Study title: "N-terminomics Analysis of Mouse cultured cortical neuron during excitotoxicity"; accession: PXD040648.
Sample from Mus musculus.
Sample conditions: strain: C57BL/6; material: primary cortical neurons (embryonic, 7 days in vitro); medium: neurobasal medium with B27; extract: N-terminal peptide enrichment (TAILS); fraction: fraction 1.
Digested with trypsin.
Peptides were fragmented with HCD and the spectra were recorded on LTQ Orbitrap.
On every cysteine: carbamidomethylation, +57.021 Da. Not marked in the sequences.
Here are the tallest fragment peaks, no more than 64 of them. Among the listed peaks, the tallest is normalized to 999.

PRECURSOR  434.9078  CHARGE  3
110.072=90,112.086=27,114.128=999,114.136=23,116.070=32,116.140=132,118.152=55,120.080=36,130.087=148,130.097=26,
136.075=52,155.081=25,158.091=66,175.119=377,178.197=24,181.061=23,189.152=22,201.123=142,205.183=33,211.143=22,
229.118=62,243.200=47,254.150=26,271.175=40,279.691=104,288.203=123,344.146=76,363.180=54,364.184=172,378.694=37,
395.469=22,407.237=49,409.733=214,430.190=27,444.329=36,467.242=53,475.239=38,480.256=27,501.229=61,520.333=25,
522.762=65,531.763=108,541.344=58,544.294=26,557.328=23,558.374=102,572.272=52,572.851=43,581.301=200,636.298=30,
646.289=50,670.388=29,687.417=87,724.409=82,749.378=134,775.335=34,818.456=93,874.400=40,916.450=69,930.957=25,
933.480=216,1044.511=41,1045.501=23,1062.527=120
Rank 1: [+28.0313]-LVEDMENK[+28.0313]IR (confidence 90%)
Modified residues: dimethylation on the N-terminus and dimethylation on K8; Elemental formula: C56H99N15O18S; Calculated mass: 1301.7013 Da; Precursor error: +0.2 ppm; Cleavages seen: 9 of 9; Protein's organism: Mus musculus; Observed mass: 1301.702 Da
Assigned peaks: y1 175.12; y2 288.20; y3 444.33; y4 558.37; y4^2 279.69; y5 687.42; y6 818.46; y6^2 409.73; y7 933.48; y7^2 467.24; y8 1062.53; y8^2 531.76; y9^2 581.30; y1-NH3 158.09; y2-NH3 271.18; y4-NH3 541.34; y5-NH3 670.39; y7-NH3 916.45; y8-H2O 1044.51; y8-NH3 1045.50; y8-H2O^2 522.76; a1 114.13; int(VE-CO) 201.12; int(VE) 229.12; int(VED) 344.15; R-NH3 immonium 112.09